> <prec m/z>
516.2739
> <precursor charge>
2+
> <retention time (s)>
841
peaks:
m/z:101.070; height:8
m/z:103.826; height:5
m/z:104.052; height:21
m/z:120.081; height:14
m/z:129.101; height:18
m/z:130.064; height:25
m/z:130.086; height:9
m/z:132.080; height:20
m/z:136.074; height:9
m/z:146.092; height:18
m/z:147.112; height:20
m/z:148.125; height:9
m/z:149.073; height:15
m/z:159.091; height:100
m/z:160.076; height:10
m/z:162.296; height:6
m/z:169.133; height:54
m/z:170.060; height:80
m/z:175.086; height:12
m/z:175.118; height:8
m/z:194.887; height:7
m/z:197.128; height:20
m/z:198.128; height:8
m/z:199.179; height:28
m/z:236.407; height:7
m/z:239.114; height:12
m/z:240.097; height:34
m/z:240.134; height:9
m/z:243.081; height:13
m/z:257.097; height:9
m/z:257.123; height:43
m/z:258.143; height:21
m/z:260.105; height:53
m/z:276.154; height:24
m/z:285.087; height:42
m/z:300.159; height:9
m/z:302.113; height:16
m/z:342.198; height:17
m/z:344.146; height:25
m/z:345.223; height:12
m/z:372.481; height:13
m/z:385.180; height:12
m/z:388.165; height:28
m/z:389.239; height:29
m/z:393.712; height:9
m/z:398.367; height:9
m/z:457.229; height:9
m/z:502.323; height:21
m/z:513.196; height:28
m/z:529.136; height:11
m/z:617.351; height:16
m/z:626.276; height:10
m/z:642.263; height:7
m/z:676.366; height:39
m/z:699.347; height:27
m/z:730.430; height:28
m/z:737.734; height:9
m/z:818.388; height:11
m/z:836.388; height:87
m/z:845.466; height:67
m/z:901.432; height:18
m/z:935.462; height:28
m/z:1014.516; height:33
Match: WDLDILEK [secure, 99%]
Formula: C48H74N10O15; Precursor mass error: -0.3 ppm; Explained intensity: 28%; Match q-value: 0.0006
Fragment ions: 147.112 = y1+ | 276.154 = y2+ | 389.239 = y3+ | 502.323 = y4+ | 617.351 = y5+ | 730.430 = y6+ | 845.466 = y7+ | 302.113 = b2+ | 129.101 = y1-H2O+ | 130.086 = y1-NH3+ | 258.143 = y2-H2O+ | 344.146 = internal DLD | 457.229 = internal DLDI | 159.091 = imm(W)

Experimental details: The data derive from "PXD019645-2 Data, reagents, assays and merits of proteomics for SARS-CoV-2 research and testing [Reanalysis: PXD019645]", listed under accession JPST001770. Proteolysis: trypsin. Note that the instrument was Orbitrap Fusion Lumos.